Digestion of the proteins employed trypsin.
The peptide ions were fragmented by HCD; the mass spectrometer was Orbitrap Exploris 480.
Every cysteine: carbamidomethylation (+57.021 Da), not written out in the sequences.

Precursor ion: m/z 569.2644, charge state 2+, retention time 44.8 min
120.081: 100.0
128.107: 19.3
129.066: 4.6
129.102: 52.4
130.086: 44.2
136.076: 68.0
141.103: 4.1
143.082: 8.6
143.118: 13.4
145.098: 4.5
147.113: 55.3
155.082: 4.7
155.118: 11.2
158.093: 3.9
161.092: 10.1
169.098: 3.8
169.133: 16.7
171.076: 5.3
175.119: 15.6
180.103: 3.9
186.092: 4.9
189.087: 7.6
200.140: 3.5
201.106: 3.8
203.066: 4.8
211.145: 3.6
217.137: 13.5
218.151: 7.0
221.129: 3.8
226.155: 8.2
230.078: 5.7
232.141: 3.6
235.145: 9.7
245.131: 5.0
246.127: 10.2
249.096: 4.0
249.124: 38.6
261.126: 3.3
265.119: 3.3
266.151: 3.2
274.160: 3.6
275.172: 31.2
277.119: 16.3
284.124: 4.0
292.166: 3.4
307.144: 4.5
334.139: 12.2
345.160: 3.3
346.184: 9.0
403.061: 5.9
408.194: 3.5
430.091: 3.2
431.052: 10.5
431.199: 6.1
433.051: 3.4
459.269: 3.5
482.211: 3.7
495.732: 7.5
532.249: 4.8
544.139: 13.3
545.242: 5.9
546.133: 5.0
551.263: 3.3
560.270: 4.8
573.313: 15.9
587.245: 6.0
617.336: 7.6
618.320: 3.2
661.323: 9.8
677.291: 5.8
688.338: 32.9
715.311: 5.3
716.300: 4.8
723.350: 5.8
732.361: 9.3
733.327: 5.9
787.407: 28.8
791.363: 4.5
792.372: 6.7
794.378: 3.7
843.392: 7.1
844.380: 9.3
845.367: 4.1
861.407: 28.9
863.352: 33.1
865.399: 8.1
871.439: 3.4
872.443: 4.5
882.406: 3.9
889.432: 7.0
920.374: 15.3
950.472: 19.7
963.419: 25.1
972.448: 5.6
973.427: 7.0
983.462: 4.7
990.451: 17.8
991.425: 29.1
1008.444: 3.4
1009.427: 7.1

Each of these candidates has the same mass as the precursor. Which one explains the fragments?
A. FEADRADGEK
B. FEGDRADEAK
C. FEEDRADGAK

C fits best.

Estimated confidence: 0.99
Peak annotations: imm F 120.081 | y1 147.113 | y1-H2O 129.102 | y1-NH3 130.086 | a2 249.124 | b7 863.352 | y3 275.172 | b9 991.425 | y8 861.407 | a9 963.419 | y9 990.451 | b2 277.119 | b8 920.374 | y7 732.361 | y8-NH3 844.380 | y6 617.336 | y9²⁺ 495.732 | y8-H2O 843.392 | y9-NH3 973.427 | y2 218.151 | b5 677.291 | y9-H2O 972.448 | internal GA 129.066 | y2-H2O 200.140